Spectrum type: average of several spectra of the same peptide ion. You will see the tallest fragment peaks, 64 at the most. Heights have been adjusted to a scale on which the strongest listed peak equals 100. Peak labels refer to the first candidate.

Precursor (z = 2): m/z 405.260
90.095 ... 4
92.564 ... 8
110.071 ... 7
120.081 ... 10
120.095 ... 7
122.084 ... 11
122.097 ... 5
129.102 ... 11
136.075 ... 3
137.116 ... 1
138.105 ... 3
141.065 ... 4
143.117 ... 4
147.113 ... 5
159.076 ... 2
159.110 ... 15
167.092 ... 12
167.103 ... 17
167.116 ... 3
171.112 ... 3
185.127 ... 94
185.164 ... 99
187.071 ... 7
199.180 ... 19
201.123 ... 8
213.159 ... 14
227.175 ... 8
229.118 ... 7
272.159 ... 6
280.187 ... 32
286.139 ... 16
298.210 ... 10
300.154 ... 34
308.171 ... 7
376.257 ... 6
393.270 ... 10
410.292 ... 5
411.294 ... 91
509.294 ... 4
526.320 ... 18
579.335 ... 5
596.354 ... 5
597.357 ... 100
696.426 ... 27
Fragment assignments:
ion	m/z
y1	185.13
y2	298.21
y3	411.29
y4	526.32
y5	597.36
y6	696.43
b2	213.16
y1-H2O	167.12
y4-NH3	509.29
a2	185.16
int. VA-CO	143.12
int. AD-CO	159.08
int. VA	171.11
int. AD	187.07
int. LI-CO	199.18
int. DL-CO	201.12
int. LI	227.18
int. DL	229.12
int. VAD	286.14
int. ADL	300.15
Proposed sequence: LVADLIR(+10), 99%
Mods: a heavy SILAC label on R7 | Chemical formula: C30[13C]6H66N6[15N]4O10 | Theoretical neutral mass: 808.5046 Da | Intensity explained: 74% | From protein: Large ribosomal subunit protein uL22 (rplV, P61175) | Location: 19-25 | Taxon: Escherichia coli | Residues the ladder does not order: none

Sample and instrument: The sample was taken from Escherichia coli. The peptide ions were fragmented by HCD.